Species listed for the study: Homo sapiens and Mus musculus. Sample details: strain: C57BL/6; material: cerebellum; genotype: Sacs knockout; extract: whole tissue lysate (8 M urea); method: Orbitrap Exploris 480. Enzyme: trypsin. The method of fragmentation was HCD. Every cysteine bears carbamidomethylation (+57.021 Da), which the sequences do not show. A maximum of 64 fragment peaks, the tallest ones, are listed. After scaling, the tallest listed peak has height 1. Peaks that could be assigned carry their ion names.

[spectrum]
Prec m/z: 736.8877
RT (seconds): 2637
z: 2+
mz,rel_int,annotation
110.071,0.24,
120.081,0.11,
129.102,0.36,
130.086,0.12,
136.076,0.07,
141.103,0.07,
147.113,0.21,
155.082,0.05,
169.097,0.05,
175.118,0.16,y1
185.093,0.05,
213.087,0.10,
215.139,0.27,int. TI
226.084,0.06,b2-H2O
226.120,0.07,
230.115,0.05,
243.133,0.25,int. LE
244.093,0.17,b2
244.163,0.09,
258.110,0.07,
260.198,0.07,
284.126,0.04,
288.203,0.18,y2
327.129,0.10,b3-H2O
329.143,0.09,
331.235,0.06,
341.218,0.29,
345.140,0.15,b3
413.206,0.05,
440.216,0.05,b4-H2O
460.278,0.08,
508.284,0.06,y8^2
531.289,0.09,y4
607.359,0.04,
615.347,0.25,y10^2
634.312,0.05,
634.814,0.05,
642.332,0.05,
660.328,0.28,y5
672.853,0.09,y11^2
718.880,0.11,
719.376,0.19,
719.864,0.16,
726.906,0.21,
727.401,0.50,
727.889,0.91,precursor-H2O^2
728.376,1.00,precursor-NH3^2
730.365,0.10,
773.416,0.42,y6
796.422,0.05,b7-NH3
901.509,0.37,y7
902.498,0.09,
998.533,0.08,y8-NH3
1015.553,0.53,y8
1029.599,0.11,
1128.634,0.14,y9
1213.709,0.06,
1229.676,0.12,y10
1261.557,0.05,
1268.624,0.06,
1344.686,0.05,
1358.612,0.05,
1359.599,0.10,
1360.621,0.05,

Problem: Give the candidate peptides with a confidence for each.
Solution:
  QDTINKLENELR (confidence 0.99)